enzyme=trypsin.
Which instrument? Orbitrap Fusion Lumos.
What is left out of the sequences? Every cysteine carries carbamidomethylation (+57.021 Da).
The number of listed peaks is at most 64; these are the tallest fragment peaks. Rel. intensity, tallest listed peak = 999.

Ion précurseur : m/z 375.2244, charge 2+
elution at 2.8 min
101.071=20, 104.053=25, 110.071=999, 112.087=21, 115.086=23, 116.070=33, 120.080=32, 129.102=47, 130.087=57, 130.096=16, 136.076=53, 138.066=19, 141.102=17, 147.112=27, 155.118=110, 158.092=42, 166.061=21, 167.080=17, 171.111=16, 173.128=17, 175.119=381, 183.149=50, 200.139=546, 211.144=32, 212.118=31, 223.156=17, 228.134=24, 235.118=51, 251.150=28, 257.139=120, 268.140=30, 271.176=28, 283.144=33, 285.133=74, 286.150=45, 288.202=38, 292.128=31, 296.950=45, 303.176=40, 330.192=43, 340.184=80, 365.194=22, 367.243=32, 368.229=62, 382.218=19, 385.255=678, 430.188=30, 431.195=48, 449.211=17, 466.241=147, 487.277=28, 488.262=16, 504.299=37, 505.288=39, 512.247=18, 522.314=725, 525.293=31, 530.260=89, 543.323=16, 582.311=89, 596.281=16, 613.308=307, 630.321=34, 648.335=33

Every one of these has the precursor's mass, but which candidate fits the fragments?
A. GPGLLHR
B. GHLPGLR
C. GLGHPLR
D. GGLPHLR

Which one? C, GLGHPLR.

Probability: 95%
Peak identities:
* 110.07 = Imm-H
* 112.09 = Imm-R-NH3
* 158.09 = y1-NH3
* 171.11 = b2
* 175.12 = y1
* 183.15 = internal-PL-CO
* 200.14 = a3
* 211.14 = internal-PL
* 228.13 = b3
* 235.12 = internal-HP
* 271.18 = y2-NH3
* 288.20 = y2
* 365.19 = b4
* 367.24 = y3-H2O
* 368.23 = y3-NH3
* 385.26 = y3
* 505.29 = y4-NH3
* 522.31 = y4